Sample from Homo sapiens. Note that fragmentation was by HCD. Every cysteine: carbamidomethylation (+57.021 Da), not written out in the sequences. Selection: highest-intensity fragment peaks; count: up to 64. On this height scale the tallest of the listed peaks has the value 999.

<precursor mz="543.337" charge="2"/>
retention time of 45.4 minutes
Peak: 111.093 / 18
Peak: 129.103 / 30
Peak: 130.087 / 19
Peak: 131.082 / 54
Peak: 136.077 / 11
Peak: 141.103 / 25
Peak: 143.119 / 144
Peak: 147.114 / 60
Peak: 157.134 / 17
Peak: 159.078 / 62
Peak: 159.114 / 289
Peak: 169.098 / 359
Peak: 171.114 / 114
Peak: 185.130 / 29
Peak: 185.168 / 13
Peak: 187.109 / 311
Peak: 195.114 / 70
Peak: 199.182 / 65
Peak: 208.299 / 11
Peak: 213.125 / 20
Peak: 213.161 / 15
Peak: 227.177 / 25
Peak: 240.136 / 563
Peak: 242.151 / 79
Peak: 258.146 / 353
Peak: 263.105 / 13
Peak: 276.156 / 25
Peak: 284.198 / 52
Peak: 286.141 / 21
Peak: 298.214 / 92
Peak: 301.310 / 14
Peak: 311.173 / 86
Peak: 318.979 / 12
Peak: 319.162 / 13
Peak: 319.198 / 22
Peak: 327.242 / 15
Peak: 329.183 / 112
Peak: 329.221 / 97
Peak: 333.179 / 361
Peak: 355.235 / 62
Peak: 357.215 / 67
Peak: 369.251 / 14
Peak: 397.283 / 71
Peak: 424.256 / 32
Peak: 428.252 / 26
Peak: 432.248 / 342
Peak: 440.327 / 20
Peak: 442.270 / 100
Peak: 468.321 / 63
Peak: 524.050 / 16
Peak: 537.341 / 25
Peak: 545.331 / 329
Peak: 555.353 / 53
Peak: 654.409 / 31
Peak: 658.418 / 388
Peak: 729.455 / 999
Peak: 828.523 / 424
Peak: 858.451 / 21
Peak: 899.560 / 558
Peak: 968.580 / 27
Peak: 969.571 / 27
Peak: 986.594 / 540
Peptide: VSAVALLVGEK
Confidence: 99%
Alternatives: none in contention
PTMs: none | Molecular formula: C49H88N12O15 | Monoisotopic mass: 1084.6492 Da | Share of listed intensity explained: 91% | Organism: Homo sapiens | Observed mass: 1084.659 Da
Peaks accounted for: 147.114 = y1 +K, 276.156 = y2 +E, 333.179 = y3 +G, 432.248 = y4 +V, 545.331 = y5 +L, 658.418 = y6 +L, 729.455 = y7 +A, 828.523 = y8 +V, 899.560 = y9 +A, 986.594 = y10 +S, 187.109 = b2 +VS, 258.146 = b3 +A, 357.215 = b4 +V, 428.252 = b5 +A, 129.103 = y1-H2O, 130.087 = y1-NH3, 968.580 = y10-H2O, 969.571 = y10-NH3, 169.098 = b2-H2O, 240.136 = b3-H2O, 159.114 = a2, 329.221 = a4, 131.082 = int SA-CO, 143.119 = int AV-CO, 157.134 = int AL-CO, 159.078 = int SA, 171.114 = int AV, 185.130 = int AL, 185.168 = int LV-CO, 199.182 = int LL-CO, 213.161 = int LV, 227.177 = int LL, 242.151 = int AVA, 284.198 = int VAL, 286.141 = int VGE, 298.214 = int ALL, 329.183 = int SAVA, 355.235 = int AVAL, 397.283 = int VALL